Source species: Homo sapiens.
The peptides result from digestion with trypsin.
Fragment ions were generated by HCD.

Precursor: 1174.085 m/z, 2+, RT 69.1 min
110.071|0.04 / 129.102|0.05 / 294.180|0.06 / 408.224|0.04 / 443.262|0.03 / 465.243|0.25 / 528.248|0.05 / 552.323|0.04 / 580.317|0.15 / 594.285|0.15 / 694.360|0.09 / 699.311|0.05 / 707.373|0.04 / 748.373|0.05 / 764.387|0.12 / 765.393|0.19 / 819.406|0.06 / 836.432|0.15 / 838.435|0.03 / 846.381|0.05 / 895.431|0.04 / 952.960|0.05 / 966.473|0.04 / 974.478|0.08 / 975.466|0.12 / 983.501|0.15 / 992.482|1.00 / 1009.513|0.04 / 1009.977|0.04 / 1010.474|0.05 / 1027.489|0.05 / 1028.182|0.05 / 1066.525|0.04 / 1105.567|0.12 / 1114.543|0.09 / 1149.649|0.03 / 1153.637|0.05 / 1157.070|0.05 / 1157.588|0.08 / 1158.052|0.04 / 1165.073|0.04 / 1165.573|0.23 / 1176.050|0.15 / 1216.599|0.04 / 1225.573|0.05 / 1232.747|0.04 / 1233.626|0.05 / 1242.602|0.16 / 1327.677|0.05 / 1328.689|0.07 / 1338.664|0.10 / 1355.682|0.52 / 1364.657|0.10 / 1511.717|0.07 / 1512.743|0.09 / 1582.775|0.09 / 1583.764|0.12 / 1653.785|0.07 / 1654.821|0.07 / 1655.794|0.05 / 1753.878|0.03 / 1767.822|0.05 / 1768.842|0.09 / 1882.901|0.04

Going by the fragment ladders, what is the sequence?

With m/z 1174.085 and charge 2+, the precursor has a neutral mass of 2346.155 Da.

y ladder from the C-terminus, baseline water + proton = 19.018:
y2 294.180: +275.162 = a gap consistent with F + K
y3 408.224: +114.044 = N
y4 465.243: +57.019 = G
y5 594.285: +129.042 = E
y6 707.373: +113.088 = L/I
y7 764.387: +57.014 = G
y8 895.431: +131.044 = M
y9 992.482: +97.051 = P
y10 1105.567: +113.085 = L/I
y11 1233.626: +128.059 = Q
y12 1364.657: +131.031 = M
y13 1511.717: +147.060 = F
y15 1653.785: +142.068 = perhaps A + A
y16 1767.822: +114.037 = N
From the last y ion to the whole peptide (MH+): 579.34 = unidentified residues

Start at 1.007 (a proton) and follow the b series from the N-terminus:
b ion 443.262: +442.255 = unidentified residues
b ion 580.317: +137.055 = H
b ion 694.360: +114.043 = N
b ion 765.393: +71.033 = A
b ion 836.432: +71.039 = A
b ion 983.501: +147.069 = F
b ion 1114.543: +131.042 = M
b ion 1242.602: +128.059 = Q
b ion 1355.682: +113.080 = L/I
b ion 1583.764: +228.082 = a gap consistent with M + P, or N + N
b ion 1753.878: +170.114 = a gap consistent with A + V, or G + L/I
b ion 1882.901: +129.023 = E

Sequence with mass gaps: [442.255 Da]HNAAFMQLPMGLEGN[275.162 Da]. L = Leu or Ile.

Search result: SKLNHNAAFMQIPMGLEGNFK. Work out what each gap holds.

The gap of 442.255 is SKLN, calculated 442.254.
The gap of 275.162 is FK, calculated 275.163.
Peptide mass: 2346.161 Da (calculated).

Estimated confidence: 99%
Labelled peaks:
m/z 110.071: imm(H)
m/z 129.102: y1-H2O
m/z 294.180: y2
m/z 408.224: y3
m/z 443.262: b4
m/z 465.243: y4
m/z 528.248: int(PMGLE)
m/z 552.323: a5
m/z 580.317: b5
m/z 594.285: y5
m/z 694.360: b6
m/z 707.373: y6
m/z 748.373: b7-NH3
m/z 764.387: y7
m/z 765.393: b7
m/z 819.406: b8-NH3
m/z 836.432: b8
m/z 895.431: y8
m/z 952.960: y17^2
m/z 966.473: b9-NH3
m/z 974.478: y9-H2O
m/z 975.466: y9-NH3
m/z 983.501: b9
m/z 992.482: y9
m/z 1009.977: y18^2
m/z 1010.474: y18^2 13C
m/z 1027.489: b19^2
m/z 1066.525: y19^2
m/z 1105.567: y10
m/z 1114.543: b10
m/z 1165.073: parent-H2O^2
m/z 1165.573: parent-NH3^2
m/z 1216.599: y11-NH3
m/z 1225.573: b11-NH3
m/z 1233.626: y11
m/z 1242.602: b11
m/z 1338.664: b12-NH3
m/z 1355.682: b12
m/z 1364.657: y12
m/z 1511.717: y13
m/z 1582.775: y14
m/z 1583.764: b14
m/z 1653.785: y15
m/z 1753.878: b16
m/z 1767.822: y16
m/z 1882.901: b17